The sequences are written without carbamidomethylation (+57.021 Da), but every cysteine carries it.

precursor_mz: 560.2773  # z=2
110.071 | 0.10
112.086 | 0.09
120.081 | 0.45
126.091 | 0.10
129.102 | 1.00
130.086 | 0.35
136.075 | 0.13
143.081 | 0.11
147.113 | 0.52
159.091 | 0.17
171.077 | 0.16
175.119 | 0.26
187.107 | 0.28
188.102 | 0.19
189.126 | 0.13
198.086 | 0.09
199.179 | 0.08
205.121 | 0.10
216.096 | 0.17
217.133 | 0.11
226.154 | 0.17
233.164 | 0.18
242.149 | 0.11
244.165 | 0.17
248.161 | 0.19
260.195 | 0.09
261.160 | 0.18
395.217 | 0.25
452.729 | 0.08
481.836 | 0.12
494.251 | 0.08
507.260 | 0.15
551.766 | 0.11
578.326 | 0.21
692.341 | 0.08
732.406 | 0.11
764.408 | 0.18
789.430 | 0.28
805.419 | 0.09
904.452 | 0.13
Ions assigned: 147.113 [y1 +K], 248.161 [y2 +T], 507.260 [y4 +MQ], 732.406 [y6 +PK], 789.430 [y7 +G], 395.217 [y7 2+], 904.452 [y8 +D], 452.729 [y8 2+], 216.096 [b2 +NT], 129.102 [y1-H2O], 130.086 [y1-NH3], 494.251 [y9-H2O 2+], 198.086 [b2-H2O], 188.102 [a2], 551.766 [prec-NH3 2+]
Matches:
#1 NTDGPKMQTK, 0.99
Modified residues: none
Theoretical neutral mass: 1118.5390 Da
Precursor mass error: +0.9 ppm
Explained intensity: 49%
Bonds covered: 6 of 9
Neutral mass: 1118.540 Da

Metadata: The sample: run type: standard. Fragmentation was done with HCD. Sample: chemically synthesised peptides.